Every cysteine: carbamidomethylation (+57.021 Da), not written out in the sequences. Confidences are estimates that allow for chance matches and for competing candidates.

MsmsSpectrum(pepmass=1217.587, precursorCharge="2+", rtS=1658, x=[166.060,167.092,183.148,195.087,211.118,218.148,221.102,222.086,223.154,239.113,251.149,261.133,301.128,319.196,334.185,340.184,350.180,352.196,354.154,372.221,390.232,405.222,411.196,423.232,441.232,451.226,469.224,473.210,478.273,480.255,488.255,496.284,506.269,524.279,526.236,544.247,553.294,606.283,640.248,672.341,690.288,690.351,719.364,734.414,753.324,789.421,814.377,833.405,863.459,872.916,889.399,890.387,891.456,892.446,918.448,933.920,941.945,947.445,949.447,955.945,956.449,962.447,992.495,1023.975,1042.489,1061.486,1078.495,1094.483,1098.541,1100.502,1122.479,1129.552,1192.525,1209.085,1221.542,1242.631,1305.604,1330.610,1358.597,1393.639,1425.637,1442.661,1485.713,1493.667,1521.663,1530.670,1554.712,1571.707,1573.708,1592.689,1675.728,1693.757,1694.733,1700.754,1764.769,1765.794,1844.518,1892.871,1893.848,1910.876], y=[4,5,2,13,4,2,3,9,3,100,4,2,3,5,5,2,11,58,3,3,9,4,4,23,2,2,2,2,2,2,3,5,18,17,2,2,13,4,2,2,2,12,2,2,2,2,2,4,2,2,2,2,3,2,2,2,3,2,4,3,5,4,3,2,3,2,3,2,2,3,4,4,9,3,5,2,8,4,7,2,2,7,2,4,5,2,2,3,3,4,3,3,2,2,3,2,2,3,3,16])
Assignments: a2 (211.118); y2 (218.148); b2-H2O (221.102); int HI-CO (223.154); b2 (239.113); int HI (251.149); int HY (301.128); y3 (319.196); b3-H2O (334.185); int PIE (340.184); b3 (352.196); y4-H2O (372.221); y4 (390.232); b4-H2O (405.222); b4 (423.232); int TPIE (441.232); int PIEE (469.224); int HYAT (473.210); a5 (496.284); b5-H2O (506.269); b5 (524.279); y5 (553.294); int PIEEH (606.283); y6-H2O (672.341); y6 (690.351); int PIEEHL (719.364); b7 (734.414); y7 (789.421); b14-H2O²⁺ (814.377); b8 (863.459); b15²⁺ (872.916); y16-NH3²⁺ (947.445); y8 (949.447); y16²⁺ (955.945); y16²⁺ 13C (956.449); b9 (992.495); y9 (1078.495); y19²⁺ (1098.541); b19-NH3²⁺ (1100.502); b10 (1129.552); y10 (1192.525); precursor-NH3²⁺ (1209.085); b11 (1242.631); y11 (1305.604); y12-NH3 (1425.637); y12 (1442.661); b13 (1485.713); y13-NH3 (1554.712); y13 (1571.707); y14 (1700.754); y16-H2O (1892.871); y16-NH3 (1893.848); y16 (1910.876)
Shortlist: {"THIATPIEEHLNECVHYATAK": "99%"}
Protein's organism: Flavobacterium johnsoniae
Residues whose order the peaks leave open: T1-H2, P6-I7, A20-K21

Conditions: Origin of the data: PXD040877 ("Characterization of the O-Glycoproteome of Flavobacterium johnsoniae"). The sample derives from Flavobacterium johnsoniae UW101. Recorded for this sample: strain: UW101; material: soluble fraction; extract: SDS-PAGE gel bands, trypsin digest. Digestion: trypsin. Instrument used: Orbitrap Fusion Lumos.